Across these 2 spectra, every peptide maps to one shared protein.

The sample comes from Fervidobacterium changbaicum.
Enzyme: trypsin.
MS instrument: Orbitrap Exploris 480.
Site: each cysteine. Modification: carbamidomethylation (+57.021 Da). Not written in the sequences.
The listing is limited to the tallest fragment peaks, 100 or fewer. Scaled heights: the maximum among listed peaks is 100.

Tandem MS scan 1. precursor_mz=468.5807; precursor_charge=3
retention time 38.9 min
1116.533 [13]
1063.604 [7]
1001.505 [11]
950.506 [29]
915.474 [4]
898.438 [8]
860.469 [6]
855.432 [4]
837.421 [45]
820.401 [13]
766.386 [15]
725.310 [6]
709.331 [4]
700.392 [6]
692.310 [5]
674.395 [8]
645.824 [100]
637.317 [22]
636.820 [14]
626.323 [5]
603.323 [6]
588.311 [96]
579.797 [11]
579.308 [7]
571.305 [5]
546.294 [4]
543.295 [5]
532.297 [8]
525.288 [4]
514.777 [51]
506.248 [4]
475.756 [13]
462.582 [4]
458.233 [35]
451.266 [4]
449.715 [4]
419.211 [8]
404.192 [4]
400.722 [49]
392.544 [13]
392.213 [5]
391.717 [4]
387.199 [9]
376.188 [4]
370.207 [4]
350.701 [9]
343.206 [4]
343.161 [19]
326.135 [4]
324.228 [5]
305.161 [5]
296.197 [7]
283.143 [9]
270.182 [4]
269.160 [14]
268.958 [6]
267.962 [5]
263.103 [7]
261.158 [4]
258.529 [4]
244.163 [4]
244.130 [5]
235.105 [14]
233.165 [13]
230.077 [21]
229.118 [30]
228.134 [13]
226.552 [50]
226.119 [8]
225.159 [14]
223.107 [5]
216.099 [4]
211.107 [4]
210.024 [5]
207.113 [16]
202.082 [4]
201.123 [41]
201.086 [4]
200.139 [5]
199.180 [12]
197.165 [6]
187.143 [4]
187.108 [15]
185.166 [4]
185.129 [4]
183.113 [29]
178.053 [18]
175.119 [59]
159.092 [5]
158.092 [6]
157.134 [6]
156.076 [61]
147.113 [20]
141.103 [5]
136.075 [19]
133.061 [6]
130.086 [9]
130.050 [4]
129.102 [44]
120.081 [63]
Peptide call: LDFLDKERPDR
Confidence in the match: 99%
Marked peaks:
| m/z | ion |
|---|---|
| 645.824 | y10 2+ |
| 588.311 | y9 2+ |
| 120.081 | immonium F |
| 175.119 | y1 |
| 514.777 | y8 2+ |
| 400.722 | y6 2+ |
| 201.123 | a2 |
| 458.233 | y7 2+ |
| 229.118 | b2 |
| 637.317 | y10-NH3 2+ |
| 235.105 | internal DF-CO |
| 636.820 | y10-H2O 2+ |
| 233.165 | internal FL-CO |
| 392.544 | y9 3+ |
| 579.797 | y9-NH3 2+ |
| 387.199 | y3 |
| 898.438 | y7-NH3 |
| 579.308 | y9-H2O 2+ |
| 263.103 | internal DF |
| 158.092 | y1-NH3 |
| 244.130 | internal DK |
| 392.213 | y6-NH3 2+ |
| 543.295 | y4 |
| 391.717 | y6-H2O 2+ |
| 211.107 | b2-H2O |
| 261.158 | internal FL |
| 462.582 | precursor-H2O 3+ |
| 525.288 | y4-H2O |
| 376.188 | b3 |
| 915.474 | y7 |

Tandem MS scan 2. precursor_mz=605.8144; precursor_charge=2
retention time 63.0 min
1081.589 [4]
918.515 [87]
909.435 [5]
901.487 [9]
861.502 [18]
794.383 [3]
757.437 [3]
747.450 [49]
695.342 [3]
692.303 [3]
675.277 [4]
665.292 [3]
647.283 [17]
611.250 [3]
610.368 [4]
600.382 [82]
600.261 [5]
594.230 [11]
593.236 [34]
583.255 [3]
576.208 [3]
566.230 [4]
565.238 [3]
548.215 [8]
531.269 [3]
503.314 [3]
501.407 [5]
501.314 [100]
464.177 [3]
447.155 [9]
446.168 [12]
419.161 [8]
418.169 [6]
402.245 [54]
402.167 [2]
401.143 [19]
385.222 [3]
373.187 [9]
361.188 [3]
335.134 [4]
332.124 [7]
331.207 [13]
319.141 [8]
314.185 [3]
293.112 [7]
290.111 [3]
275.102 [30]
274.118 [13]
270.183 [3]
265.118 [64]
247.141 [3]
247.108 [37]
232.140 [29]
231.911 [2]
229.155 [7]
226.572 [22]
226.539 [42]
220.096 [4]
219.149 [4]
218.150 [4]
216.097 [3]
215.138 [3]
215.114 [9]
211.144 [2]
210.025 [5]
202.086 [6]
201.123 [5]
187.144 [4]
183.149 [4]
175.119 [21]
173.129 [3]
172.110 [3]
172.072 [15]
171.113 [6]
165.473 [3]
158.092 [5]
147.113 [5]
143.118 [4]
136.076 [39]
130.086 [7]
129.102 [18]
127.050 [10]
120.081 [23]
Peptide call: EYGNFVVAVGR
Confidence in the match: 99%
Marked peaks:
| m/z | ion |
|---|---|
| 501.314 | y5 |
| 918.515 | y9 |
| 600.382 | y6 |
| 265.118 | a2 |
| 402.245 | y4 |
| 747.450 | y7 |
| 136.076 | immonium Y |
| 593.236 | b5-H2O |
| 275.102 | b2-H2O |
| 232.140 | y2 |
| 120.081 | immonium F |
| 175.119 | y1 |
| 172.072 | internal GN |
| 331.207 | y3 |
| 446.168 | b4-H2O |
| 447.155 | b4-NH3 |
| 901.487 | y9-NH3 |
| 215.114 | y2-NH3 |
| 319.141 | internal GNF |
| 293.112 | b2 |
| 332.124 | b3-H2O |
| 171.113 | internal VA |
| 158.092 | y1-NH3 |
| 335.134 | internal YGN |
| 143.118 | internal VA-CO |
| 464.177 | b4 |
| 270.183 | internal VVA |
| 385.222 | y4-NH3 |
| 692.303 | b6-H2O |
| 611.250 | b5 |
| 361.188 | internal NFV |
| 314.185 | y3-NH3 |

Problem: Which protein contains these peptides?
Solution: Transketolase (CBS1_07350, A0AAE5XBJ7).

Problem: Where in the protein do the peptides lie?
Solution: LDFLDKERPDR (344-354), EYGNFVVAVGR (460-470).

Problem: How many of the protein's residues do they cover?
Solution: 4%, that is 22 of 621 residues.